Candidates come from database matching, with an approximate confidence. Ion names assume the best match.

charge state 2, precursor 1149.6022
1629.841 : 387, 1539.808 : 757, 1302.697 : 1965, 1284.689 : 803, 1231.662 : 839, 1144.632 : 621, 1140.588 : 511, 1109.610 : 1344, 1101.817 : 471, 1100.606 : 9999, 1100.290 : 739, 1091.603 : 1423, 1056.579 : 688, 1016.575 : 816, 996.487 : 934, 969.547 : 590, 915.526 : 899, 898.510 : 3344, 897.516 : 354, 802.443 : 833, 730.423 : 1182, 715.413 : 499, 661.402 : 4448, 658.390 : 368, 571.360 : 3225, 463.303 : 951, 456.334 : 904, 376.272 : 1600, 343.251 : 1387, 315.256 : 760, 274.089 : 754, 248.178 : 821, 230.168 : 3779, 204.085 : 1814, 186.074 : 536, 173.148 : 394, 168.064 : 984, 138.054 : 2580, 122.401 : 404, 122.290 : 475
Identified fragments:
376.272: y1
463.303: y2
661.402: y4
996.487: y7
343.251: b1
456.334: b2
571.360: b3
658.390: b4
715.413: b5
802.443: b6
915.526: b7
1016.575: b8
1144.632: b9
1231.662: b10
1302.697: b11
730.423: y5-H3PO4
898.510: y7-H3PO4
969.547: y8-H3PO4
1056.579: y9-H3PO4
1629.841: y15-H3PO4
897.516: b7-H2O
1284.689: b11-H2O
1539.808: b14-H3PO4
315.256: a1
1100.606: parent-H3PO4²⁺
1140.588: parent-H2O²⁺
230.168: cleaved tag
Suggested sequence: (+229.16)-ILDSGSLTQSAPAS(+79.97)PTSK(+229.16)
How sure: secure, 99%
Modifications: a TMT 6/10/11-plex tag on the N-terminus, phosphorylation on S14 and a TMT 6/10/11-plex tag on K18
Elemental formula: C90[13C]8H167N22[15N]2O36P
Intensity explained: 77%
Protein: Regulatory-associated protein of mTOR (rptor, A0A0R4IFI0)
Residues: 852-869
Taxon: Danio rerio
Observed mass: 2297.190 Da
Stretches of unproven order: P12-S14, P15-T16

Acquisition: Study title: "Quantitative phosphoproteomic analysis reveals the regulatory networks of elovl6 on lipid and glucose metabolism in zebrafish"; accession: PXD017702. The sample analysed here came from Danio rerio. Experimental condition: material: liver; extract: IMAC phosphopeptide enrichment; tmt mix: wild type and elovl6 knockout livers. The proteins had been digested by trypsin. Peptides were fragmented with HCD and the spectra were recorded on Q Exactive Plus.